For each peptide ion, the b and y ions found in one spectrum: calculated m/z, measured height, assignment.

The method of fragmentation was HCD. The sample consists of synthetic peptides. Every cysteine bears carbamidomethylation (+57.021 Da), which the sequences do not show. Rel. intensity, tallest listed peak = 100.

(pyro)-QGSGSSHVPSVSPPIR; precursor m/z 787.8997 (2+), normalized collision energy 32
175.1190	5	y1
313.1143	2	b4
400.1463	1	b5
482.3085	11	y4
544.8142	1	y10 2+
569.3406	8	y5
624.2372	45	b7
668.4090	2	y6
723.3057	26	b8
755.4410	3	y7
852.4938	100	y8
951.5622	12	y9
1088.6211	3	y10
1093.4908	2	b12

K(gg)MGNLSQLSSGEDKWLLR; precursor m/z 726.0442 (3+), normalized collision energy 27
175.1190	8	y1
288.2030	4	y2
358.2343	4	y5 2+
373.1867	2	b6 2+
374.1856	23	b2
401.2871	6	y3
415.7478	2	y6 2+
431.2071	4	b3
437.2160	4	b7 2+
480.2691	1	y7 2+
493.7580	3	b8 2+
508.7798	5	y8 2+
537.2740	1	b9 2+
545.2501	4	b4
552.2958	7	y9 2+
587.3664	10	y4
595.8118	13	y10 2+
652.3539	9	y11 2+
658.3341	11	b5
715.4614	8	y5
745.3661	7	b6
759.8992	23	y13 2+
816.4412	16	y14 2+
830.4883	7	y6
873.4247	20	b7
888.4227	1	b15 2+
901.9734	100	y16 2+
944.9647	1	b16 2+
967.4937	26	y17 2+
986.5088	4	b8
1001.5068	2	b17 2+
1016.5524	12	y8
1073.5408	1	b9
1103.5844	18	y9
1190.6165	28	y10
1217.5942	1	b11
1303.7004	9	y11
1431.7590	2	y12
1461.6638	1	b13
1518.7911	1	y13

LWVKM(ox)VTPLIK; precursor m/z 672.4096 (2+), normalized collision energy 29
147.1128	53	y1
260.1969	27	y2
300.1707	100	b2
399.2391	13	b3
470.3337	47	y4
473.2937	33	y8 2+
522.8279	47	y9 2+
571.3813	20	y5
615.8676	27	y10 2+
670.4498	13	y6
817.4852	33	y7
874.4855	20	b7
945.5801	40	y8
1044.6486	33	y9
1084.6223	20	b9

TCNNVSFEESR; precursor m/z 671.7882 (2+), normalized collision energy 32
175.1190	4	y1
262.0856	34	b2
262.1510	18	y2
376.1285	5	b3
391.1936	10	y3
490.1714	11	b4
520.2361	12	y4
589.2399	8	b5
621.2644	2	y10 2+
667.3046	19	y5
754.3366	100	y6
853.4050	25	y7
967.4479	21	y8
1081.4908	50	y9
1241.5215	1	y10

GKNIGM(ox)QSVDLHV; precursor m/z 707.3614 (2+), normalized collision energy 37
186.1237	70	b2
255.1452	100	y2
300.1666	40	b3
309.1574	2	b6 2+
368.2292	31	y3
413.2507	13	b4
470.2722	2	b5
483.2562	20	y4
582.3246	7	y5
617.3076	2	b6
669.3566	10	y6
745.3661	3	b7
797.4152	7	y7
944.4506	5	y8
1001.4720	14	y9
1046.4935	8	b10
1114.5562	4	y10
1159.5776	5	b11
1228.5990	2	y11

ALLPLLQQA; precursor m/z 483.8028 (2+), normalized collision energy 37
185.1284	100	b2
218.1135	23	y2
346.1721	11	y3
395.2653	26	b4
508.3493	15	b5
621.4334	7	b6
669.3930	18	y6